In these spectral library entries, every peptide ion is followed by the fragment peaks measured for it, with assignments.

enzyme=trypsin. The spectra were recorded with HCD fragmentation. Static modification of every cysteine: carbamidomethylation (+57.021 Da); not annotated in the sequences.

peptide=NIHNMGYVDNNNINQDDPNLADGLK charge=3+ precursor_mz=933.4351
200.139|135 [a2],220.916|97,229.094|160 [internal NN],
317.217|249 [y3],347.183|132 [b3-H2O],365.195|187 [b3],
366.129|126,388.171|114,432.246|289 [y4],
503.283|275 [y5],637.280|228,667.292|111 [b6],
693.796|139 [b12^2],715.866|198,716.380|193,
719.322|99,730.416|115 [y7],789.955|114,
796.569|108,827.458|999 [y8],830.365|498 [b7],
916.426|109,929.430|263 [b8],942.490|343 [y9],
1044.460|223 [b9],1057.510|436 [y10],1158.491|150 [b10],
1168.569|119 [y11-NH3],1185.580|150 [y11],1273.514|132,
1282.576|172 [y12-NH3],1299.613|534 [y12],1310.627|119,
1430.713|219,1499.710|112
Probability correct: 0.99

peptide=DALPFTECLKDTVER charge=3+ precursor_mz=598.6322
159.077|239 [a2],175.119|110 [y1],183.150|96,
187.072|177 [b2],191.117|67,213.160|85,
217.134|191,245.128|149,248.161|79,
265.130|999,293.125|461,345.675|73,
374.687|95,403.195|153,452.733|100,
498.916|149 [y12^3],504.278|99 [y4],575.281|102 [y9^2],
611.305|104,619.303|138 [y5],625.806|166 [y10^2],
635.269|70,699.345|277 [y11^2],699.838|100,
729.378|133 [y6-H2O],739.399|90,747.405|129 [y6],
747.870|390 [y12^2],748.364|401,793.421|111,
805.388|282,810.445|116,875.474|73,
904.449|194,935.440|88,955.501|73,
1020.524|79 [y8],1182.618|143,1250.595|146 [y10]
Probability correct: 0.99

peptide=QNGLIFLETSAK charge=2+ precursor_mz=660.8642
147.113|344 [y1],159.092|522,170.060|568,
173.129|173,175.119|223,187.146|101,
197.129|109,199.181|270,201.125|170 [y2-NH3],
225.098|198 [b2-H2O],226.084|234 [b2-NH3],227.176|177,
233.166|168,243.110|178 [b2],257.141|331,
261.160|141,282.121|141 [b3-H2O],283.105|119 [b3-NH3],
285.137|290,294.182|165,300.129|124 [b3],
305.184|254 [y3],310.159|187,327.129|135,
350.183|260,351.170|212,364.134|98,
367.207|122,368.194|344,395.204|141 [b4-H2O],
396.190|320 [b4-NH3],398.131|115,406.229|301 [y4],
413.212|115 [b4],416.143|141,418.203|136,
486.278|163,509.278|127 [b5-NH3],531.292|209 [y10-NH3^2],
535.267|182 [y5],536.279|97,549.262|116,
567.776|131,572.312|127,623.344|113,
648.352|295 [y6],651.854|336 [precursor-H2O^2],656.349|102 [b6-NH3],
680.356|365,694.352|248,695.360|284,
793.440|277,795.427|999 [y7],807.440|252,
908.512|490 [y8],922.458|244,1021.600|106 [y9],
1036.531|323,1037.511|529,1078.603|262 [y10],
1079.625|185,1133.571|112,1134.566|432,
1183.607|110
Probability correct: 0.99

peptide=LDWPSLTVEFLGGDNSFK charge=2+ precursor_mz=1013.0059
157.098|52 [internal PS-CO],159.092|999 [imm(W)],167.082|75 [internal PS-H2O],
185.092|74 [internal PS],201.123|35 [a2],221.466|35,
229.119|114 [b2],280.166|96,302.111|52,
371.171|46 [internal WPS],381.214|131 [y3],399.224|106 [internal PSLT],
415.198|57 [b3],480.272|47,495.259|129 [y4],
582.282|38,609.320|59,610.292|40 [y5],
627.337|58 [internal PSLTVE],667.307|87 [y6],707.288|38 [y7-NH3],
724.325|423 [y7],796.893|43 [y15-H2O^2],797.376|41,
837.412|195 [y8],898.944|70 [y16^2],899.962|51,
984.483|240 [y9],1095.498|62 [y10-H2O],1113.517|318 [y10],
1212.584|296 [y11],1313.642|400 [y12],1426.720|103 [y13],
1513.742|133 [y14],1514.750|158 [y14 13C],1610.818|274 [y15],
1611.810|305 [y15 13C]
Probability correct: 0.99